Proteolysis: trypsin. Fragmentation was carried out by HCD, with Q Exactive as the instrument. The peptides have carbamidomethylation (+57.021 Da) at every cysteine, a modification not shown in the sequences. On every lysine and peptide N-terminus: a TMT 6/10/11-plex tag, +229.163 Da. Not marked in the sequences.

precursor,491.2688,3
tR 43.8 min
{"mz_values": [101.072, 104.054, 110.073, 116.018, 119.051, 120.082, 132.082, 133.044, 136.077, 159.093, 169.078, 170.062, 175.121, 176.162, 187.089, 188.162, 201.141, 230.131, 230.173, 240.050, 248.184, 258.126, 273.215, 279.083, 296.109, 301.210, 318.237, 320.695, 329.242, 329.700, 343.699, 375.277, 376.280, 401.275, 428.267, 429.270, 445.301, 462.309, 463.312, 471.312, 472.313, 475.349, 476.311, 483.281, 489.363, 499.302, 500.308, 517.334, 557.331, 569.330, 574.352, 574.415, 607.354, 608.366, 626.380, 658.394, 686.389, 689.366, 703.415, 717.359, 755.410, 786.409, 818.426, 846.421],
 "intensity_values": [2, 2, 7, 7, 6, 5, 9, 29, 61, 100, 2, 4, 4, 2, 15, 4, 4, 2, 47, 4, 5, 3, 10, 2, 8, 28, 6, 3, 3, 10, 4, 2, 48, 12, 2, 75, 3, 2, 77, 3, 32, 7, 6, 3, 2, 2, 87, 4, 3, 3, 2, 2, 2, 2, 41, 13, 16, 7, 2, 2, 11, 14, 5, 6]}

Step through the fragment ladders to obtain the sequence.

Converting the precursor at m/z 491.2688 (3+) to neutral mass gives 1470.785 Da.

y series, reading in from the C-terminus, initial value water plus a proton (19.018):
y1 376.280: +357.262 = K(+229.16)
y2 463.312: +87.032 = S
y3 626.380: +163.068 = Y
y4 786.409: +160.029 = C(+57.02)
Remaining mass between the last y ion and MH+: 685.38 = an unread stretch

b-ion series, N-terminus onward, starting at 1.007 (a proton):
b1 301.210: +300.203 = A with the terminal +229.16
b2 429.270: +128.060 = Q
b3 500.308: +71.038 = A
b4 686.389: +186.081 = W
b5 846.421: +160.032 = C(+57.02)
Remainder from the last b ion to MH+ minus water: 607.36 = an unread stretch

The match is the peptide AQAWCYSK. Its calculated mass is 1470.770 Da.

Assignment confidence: 0.99
Marked peaks: Q immonium 101.072 | C(cam) immonium 133.044 | Y immonium 136.077 | W immonium 159.093 | int. AW-CO 230.131 | cleaved tag 230.173 | int. AW 258.126 | a1 273.215 | b1 301.210 | y1 376.280 | a2 401.275 | b2 429.270 | y2-H2O 445.301 | y2 463.312 | a3 472.313 | b3-NH3 483.281 | b3 500.308 | y3-H2O 608.366 | y3 626.380 | a4 658.394 | b4 686.389 | y4 786.409 | a5 818.426 | b5 846.421